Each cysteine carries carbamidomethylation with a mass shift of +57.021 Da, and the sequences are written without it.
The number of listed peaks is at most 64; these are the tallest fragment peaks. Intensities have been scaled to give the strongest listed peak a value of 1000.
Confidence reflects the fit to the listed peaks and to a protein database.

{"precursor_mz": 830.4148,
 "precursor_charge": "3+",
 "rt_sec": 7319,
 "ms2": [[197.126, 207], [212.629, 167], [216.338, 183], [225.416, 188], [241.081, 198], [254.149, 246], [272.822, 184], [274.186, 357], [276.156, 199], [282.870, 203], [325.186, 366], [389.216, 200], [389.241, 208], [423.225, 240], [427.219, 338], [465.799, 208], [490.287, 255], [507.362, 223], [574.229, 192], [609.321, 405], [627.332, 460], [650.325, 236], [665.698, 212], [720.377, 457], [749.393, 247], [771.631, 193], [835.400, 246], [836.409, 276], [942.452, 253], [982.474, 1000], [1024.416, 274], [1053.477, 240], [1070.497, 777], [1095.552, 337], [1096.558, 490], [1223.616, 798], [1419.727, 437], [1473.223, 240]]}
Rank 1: SPIETVGEQEPVGAIFDTETLEK
Estimated confidence: confident
Modified residues: none
Molecular formula: C109H173N25O41
Monoisotopic mass: 2488.2221 Da
Bonds covered: 11 of 22
Peptide ends: one end was not made by the enzyme
Labelled peaks:
- 197.126: internal PV
- 254.149: internal PVG
- 276.156: y2
- 325.186: internal PVGA
- 389.216: internal GAIF
- 389.241: y3
- 427.219: b4
- 490.287: y4
- 609.321: b6-H2O
- 627.332: b6
- 720.377: y6
- 835.400: y7
- 982.474: y8
- 1053.477: b10-NH3
- 1070.497: b10
- 1095.552: y9
- 1223.616: y11
- 1419.727: y13

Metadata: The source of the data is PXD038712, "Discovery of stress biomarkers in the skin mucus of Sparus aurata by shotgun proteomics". Origin (species): Sparus aurata. Sample conditions: material: skin mucus; treatment: hypoxia. The proteins had been digested by trypsin. Spectra from Q Exactive.